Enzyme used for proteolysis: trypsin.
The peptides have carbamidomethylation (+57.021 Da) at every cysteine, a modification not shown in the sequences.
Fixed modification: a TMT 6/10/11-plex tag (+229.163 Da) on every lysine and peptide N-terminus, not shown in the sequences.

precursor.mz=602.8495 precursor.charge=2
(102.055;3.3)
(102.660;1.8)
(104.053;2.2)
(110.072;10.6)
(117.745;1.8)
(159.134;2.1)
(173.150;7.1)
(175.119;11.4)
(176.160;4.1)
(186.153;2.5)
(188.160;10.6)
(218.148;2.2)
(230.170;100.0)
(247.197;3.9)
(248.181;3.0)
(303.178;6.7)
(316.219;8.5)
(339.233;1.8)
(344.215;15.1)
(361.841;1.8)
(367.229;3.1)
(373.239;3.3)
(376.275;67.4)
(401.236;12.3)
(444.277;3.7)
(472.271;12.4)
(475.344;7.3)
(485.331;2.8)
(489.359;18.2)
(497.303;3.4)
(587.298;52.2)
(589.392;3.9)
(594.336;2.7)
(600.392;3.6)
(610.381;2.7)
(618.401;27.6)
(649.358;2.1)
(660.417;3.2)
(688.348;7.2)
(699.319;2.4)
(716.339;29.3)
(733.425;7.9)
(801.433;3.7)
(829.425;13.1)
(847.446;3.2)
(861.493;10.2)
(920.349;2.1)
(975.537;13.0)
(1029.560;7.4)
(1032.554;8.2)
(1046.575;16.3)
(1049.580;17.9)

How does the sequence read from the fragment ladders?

Precursor m/z 602.8495, charge 2+, neutral mass 1203.684 Da.

y series (read from the C-terminus; start 19.018, water plus a proton):
y1 376.275: +357.257 = K(+229.16)
y2 489.359: +113.084 = L/I
y3 618.401: +129.042 = E
y4 733.425: +115.024 = D
y ion 861.493: +128.068 = a gap, perhaps Q, or A + G
Mass difference, last y ion to MH+: 343.20 = N with the terminal +229.16

From a start of one proton (1.007), the b ions read from the N-terminal end:
b1 344.215: +343.208 = N with the terminal +229.16
b2 401.236: +57.021 = G
b3 472.271: +71.035 = A
b4 587.298: +115.027 = D
b5 716.339: +129.041 = E
b6 829.425: +113.086 = L/I
Delta (MH+ - H2O - last b): 357.26 = K(+229.16)

Sequence matched: NGADEIK (theoretical mass 1203.686 Da). These steps cannot tell L from I.

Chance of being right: 99%
Peaks accounted for:
imm(E)	102.06
whole tag	230.17
a1	316.22
b1	344.22
a2	373.24
y1	376.28
b2	401.24
a3	444.28
b3	472.27
y2	489.36
b4	587.30
parent-NH3^2	594.34
y3-H2O	600.39
y3	618.40
a5	688.35
b5-NH3	699.32
b5	716.34
y4	733.43
a6	801.43
b6	829.43
y6	861.49